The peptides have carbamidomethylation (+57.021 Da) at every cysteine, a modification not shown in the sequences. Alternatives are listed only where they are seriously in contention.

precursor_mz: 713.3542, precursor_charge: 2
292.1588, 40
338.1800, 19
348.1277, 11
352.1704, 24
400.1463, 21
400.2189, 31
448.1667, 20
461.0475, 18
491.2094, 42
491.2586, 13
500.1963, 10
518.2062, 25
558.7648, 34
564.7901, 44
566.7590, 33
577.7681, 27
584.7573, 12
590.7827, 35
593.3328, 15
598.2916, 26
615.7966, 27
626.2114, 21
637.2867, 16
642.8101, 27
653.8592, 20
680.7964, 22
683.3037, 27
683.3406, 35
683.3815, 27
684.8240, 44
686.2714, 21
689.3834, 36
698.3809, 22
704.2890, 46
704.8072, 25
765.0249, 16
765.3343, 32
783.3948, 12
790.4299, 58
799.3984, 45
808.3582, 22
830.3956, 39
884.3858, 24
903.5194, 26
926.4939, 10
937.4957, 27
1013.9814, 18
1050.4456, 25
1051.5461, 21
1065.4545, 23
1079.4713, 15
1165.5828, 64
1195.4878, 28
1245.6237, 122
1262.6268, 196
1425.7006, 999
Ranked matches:
1) YPNGGFTAEQITK (confident, 99%)
PTMs: none
Error: +0.2 ppm
Explained intensity: 57%
Bonds covered: 8 of 12
Peak identities: 1425.7006 = precursor; 1262.6268 = y12; 1245.6237 = y12-NH3; 1165.5828 = y11; 790.4299 = y7; 689.3834 = y6; 937.4957 = y8; 1065.4545 = b10; 808.3582 = b8; 1051.5461 = y10

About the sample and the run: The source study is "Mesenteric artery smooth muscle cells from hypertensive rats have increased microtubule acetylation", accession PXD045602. The sample was prepared from Rattus norvegicus. Conditions of this sample: material: mesenteric artery; extract: anti-acetylated tubulin immunoprecipitation, trypsin and Glu-C digest. Cleavage enzyme: trypsin. The instrument in this experiment was timsTOF Pro. Multiply charged fragments may be listed at their singly charged m/z, since the data were charge-deconvoluted.